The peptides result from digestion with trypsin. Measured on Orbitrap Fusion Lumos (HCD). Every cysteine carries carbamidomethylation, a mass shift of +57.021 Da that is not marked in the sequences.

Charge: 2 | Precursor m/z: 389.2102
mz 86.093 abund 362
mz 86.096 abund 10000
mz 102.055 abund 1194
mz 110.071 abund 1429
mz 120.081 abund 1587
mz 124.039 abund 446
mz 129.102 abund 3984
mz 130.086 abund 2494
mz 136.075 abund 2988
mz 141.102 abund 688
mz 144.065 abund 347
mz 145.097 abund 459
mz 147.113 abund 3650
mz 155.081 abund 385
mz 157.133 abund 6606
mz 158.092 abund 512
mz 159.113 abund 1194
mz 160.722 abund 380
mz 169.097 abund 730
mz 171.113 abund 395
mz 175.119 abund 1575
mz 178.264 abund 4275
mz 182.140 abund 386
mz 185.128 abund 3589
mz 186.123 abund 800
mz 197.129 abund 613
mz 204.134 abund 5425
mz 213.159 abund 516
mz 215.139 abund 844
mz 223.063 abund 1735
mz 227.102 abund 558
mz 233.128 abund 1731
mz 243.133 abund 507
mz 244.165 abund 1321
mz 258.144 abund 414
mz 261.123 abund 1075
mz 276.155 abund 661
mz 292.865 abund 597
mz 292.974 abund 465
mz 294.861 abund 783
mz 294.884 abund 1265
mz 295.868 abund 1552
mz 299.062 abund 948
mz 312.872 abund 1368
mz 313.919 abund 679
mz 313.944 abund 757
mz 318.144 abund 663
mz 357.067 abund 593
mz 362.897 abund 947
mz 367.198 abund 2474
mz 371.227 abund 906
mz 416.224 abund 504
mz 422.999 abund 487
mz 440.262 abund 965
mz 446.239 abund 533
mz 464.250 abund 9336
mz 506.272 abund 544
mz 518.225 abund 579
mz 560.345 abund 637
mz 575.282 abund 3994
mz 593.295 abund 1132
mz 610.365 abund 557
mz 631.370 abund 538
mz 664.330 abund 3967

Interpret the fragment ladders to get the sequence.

From precursor m/z 389.2102 and charge 2+, the neutral mass comes to 776.406 Da.

y-ion series, C-terminus onward, starting at 19.018 (water plus a proton):
y1 147.113: +128.095 = K
y2 204.134: +57.021 = G
y3 367.198: +163.064 = Y
y4 464.250: +97.052 = P
y5 593.295: +129.045 = E
y6 664.330: +71.035 = A
Final y -> MH+: 113.08 = L/I

The matched peptide is LAEPYGK, calculated mass 776.407 Da. The masses do not tell L from I, so that choice is not read from the ladders.

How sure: secure
Assigned peaks:
147.113 → y1
204.134 → y2
367.198 → y3
464.250 → y4
593.295 → y5
664.330 → y6
185.128 → b2
129.102 → y1-18
130.086 → y1-17
186.123 → y2-18
446.239 → y4-18
575.282 → y5-18
157.133 → a2
227.102 → internal EP
233.128 → internal PY-28
261.123 → internal PY
318.144 → internal PYG
86.096 → imm L/I
102.055 → imm E
136.075 → imm Y